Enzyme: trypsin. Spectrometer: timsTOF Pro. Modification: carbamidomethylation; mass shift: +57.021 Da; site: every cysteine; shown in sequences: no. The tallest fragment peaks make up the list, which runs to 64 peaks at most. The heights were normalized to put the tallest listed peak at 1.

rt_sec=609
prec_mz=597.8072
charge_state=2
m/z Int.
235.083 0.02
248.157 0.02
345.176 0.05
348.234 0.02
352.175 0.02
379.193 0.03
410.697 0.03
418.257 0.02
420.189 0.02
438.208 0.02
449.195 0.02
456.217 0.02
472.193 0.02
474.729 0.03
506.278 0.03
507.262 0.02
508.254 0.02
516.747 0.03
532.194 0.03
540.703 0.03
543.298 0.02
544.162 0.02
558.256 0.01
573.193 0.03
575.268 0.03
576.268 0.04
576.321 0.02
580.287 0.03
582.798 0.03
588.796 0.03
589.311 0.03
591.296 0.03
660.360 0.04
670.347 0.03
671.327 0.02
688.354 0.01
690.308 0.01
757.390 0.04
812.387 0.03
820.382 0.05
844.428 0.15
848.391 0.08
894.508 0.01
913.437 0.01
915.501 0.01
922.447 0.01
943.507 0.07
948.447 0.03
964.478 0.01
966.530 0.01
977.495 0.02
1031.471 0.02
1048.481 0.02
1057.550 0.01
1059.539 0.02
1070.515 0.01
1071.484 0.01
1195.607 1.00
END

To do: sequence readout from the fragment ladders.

For the precursor at m/z 597.8072 in charge state 2+, the neutral mass is 1193.600 Da.

Starting from water plus a proton (19.018), the y series reads from the C-terminus:
y2 248.157: +229.139 = a gap, perhaps K + T
y4 507.262: +259.105 = a gap, perhaps C(+57.02) + V, or M + Q
y6 757.390: +250.128 = a gap, perhaps H + L/I
y7 844.428: +87.038 = S
y8 943.507: +99.079 = V
y9 1057.550: +114.043 = N
Last y ion to MH+: 137.06 = H

b-ion series, N-terminus onward, starting at 1.007 (a proton):
b 438.208: +437.201 = a gap of unknown composition
b 575.268: +137.060 = H
b 688.354: +113.086 = L/I
b 848.391: +160.037 = C(+57.02)
Remaining mass between the last b ion and MH+ - H2O: 328.21 = a gap of unknown composition

Between the cleavages of b 848.391 and y 248.157, by the precursor mass: 99.07 = V

Putting the steps together: HNVSHLCV[229.139 Da]. This is not a full sequence. L = Leu or Ile.

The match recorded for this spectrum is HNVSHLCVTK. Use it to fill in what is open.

229.139 = TK (calculated 229.143)
The whole peptide comes to 1193.598 Da, against 1193.600 measured.

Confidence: 0.99
Annotation: 235.083 = b2-NH3; 248.157 = y2; 438.208 = b4; 507.262 = y4; 575.268 = b5; 588.796 = precursor-H2O++; 660.360 = a6; 670.347 = b6-H2O; 671.327 = b6-NH3; 688.354 = b6; 757.390 = y6; 820.382 = a7; 844.428 = y7; 848.391 = b7; 943.507 = y8; 1031.471 = b9-NH3; 1048.481 = b9; 1057.550 = y9